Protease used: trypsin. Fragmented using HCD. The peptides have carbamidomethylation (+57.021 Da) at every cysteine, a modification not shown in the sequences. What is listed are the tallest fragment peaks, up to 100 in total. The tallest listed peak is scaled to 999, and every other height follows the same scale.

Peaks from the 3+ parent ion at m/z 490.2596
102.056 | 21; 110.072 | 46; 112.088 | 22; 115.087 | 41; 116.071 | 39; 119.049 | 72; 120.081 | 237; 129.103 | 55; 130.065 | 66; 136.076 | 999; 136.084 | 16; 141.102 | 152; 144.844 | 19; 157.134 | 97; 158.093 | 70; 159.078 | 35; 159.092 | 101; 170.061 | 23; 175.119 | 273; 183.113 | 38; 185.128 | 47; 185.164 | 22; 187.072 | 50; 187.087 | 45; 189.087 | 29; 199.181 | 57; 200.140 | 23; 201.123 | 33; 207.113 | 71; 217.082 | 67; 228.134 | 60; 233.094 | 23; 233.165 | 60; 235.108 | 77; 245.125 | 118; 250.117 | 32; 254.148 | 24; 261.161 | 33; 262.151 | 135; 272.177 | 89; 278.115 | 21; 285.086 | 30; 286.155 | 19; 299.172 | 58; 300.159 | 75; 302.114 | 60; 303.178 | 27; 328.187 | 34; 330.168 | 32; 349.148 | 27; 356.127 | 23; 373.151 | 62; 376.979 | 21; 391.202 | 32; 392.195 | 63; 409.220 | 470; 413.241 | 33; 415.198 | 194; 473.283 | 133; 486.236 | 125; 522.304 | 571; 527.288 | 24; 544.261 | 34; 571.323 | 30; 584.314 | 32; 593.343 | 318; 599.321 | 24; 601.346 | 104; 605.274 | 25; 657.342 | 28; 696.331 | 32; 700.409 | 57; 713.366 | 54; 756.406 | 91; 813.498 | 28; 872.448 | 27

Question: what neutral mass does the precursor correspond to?
A neutral mass of 1467.757 Da follows from (m/z − 1.00728) × 3.

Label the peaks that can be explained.
ion	m/z
imm R-17	112.088
imm F	120.081
imm Y	136.076
internal-AL-28	157.134
y1-17	158.093
internal-DA-28	159.078
imm W	159.092
y1	175.119
internal-AL	185.128
internal-DA	187.072
internal-LN-28	200.140
internal-YA-28	207.113
internal-LN	228.134
internal-IF-28	233.165
internal-YA	235.108
y2-17	245.125
internal-NY-28	250.117
internal-IF	261.161
y2	262.151
a2	272.177
internal-NY	278.115
internal-ALN	299.172
internal-WD	302.114
internal-NYA	349.148
internal-WDA	373.151
y3-17	392.195
y3	409.220
b3	415.198
b4	486.236
y4	522.304
a5	571.323
y5	593.343
b5	599.321
b6-17	696.331
b6	713.366
y6	756.406

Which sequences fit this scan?
LWDALNYAIFSR
How sure: 99%
Close rivals: none
Looks chimeric with: SEIVDILVQGLQR (3+), giving b2 217.082, y2 303.178, b3 330.168, y4 473.283, b5 544.261, y5 601.346, b6 657.342, y6 700.409, y7 813.498